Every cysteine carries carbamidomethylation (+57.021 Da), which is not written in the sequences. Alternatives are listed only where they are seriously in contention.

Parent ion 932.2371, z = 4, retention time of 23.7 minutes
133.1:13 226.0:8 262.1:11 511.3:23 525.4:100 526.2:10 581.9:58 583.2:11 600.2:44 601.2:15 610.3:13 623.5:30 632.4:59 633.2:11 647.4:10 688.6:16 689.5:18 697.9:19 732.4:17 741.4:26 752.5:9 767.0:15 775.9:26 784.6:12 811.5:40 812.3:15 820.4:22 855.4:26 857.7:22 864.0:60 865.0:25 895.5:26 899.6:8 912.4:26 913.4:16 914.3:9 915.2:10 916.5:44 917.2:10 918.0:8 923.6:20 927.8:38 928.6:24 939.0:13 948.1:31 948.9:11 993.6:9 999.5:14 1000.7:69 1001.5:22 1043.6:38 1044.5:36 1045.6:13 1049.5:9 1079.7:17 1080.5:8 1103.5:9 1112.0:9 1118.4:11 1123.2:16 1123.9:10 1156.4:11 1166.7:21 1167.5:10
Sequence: RPTATLSGGAHITMSSASPAPSGSPLHLGATTLPQIDK
Chance of being right: 99%
Matched intensity: 58%
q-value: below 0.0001
Protein match: Paired amphipathic helix protein Sin3a (Sin3A, A0A0B4K765)
Neutral mass: 3724.919 Da
Fragment matches:
133.1 13 unknown
226.0 8 a2+
262.1 11 y2+
511.3 23 unknown
525.4 100 b11++
526.2 10 unknown
581.9 58 b12++
583.2 11 unknown
600.2 44 y5+
601.2 15 y5+ 13C
610.3 13 unknown
623.5 30 unknown
632.4 59 b13++ or b20+++
633.2 11 unknown
647.4 10 y12++
688.6 16 unknown
689.5 18 unknown
697.9 19 b14++
732.4 17 unknown
741.4 26 b15++
752.5 9 y14++
767.0 15 unknown
775.9 26 unknown
784.6 12 unknown
811.5 40 unknown
812.3 15 unknown
820.4 22 b17++
855.4 26 unknown
857.7 22 b27+++
864.0 60 b18++
865.0 25 unknown
895.5 26 unknown
899.6 8 unknown
912.4 26 b10+ or b19++
913.4 16 unknown
914.3 9 unknown
915.2 10 y8+
916.5 44 y18++
917.2 10 unknown
918.0 8 unknown
923.6 20 unknown
927.8 38 prec-H2O++++
928.6 24 unknown
939.0 13 y28+++ or b20-H2O++
948.1 31 b20++
948.9 11 unknown
993.6 9 unknown
999.5 14 unknown
1000.7 69 y20++ or y31+++
1001.5 22 unknown
1043.6 38 y10+
1044.5 36 unknown
1045.6 13 unknown
1049.5 9 b11+
1079.7 17 y22++
1080.5 8 unknown
1103.5 9 unknown
1112.0 9 b24++
1118.4 11 unknown
1123.2 16 y23++
1123.9 10 unknown
1156.4 11 y11+
1166.7 21 y24++
1167.5 10 unknown

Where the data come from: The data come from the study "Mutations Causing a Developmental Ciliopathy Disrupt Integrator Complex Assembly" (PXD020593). Organisms in this study: Drosophila melanogaster and Homo sapiens. Sample conditions: strain: S2. Proteolytic enzyme: trypsin. Instrument used: Orbitrap Fusion. Expect fragment mass errors of up to 0.5 m/z.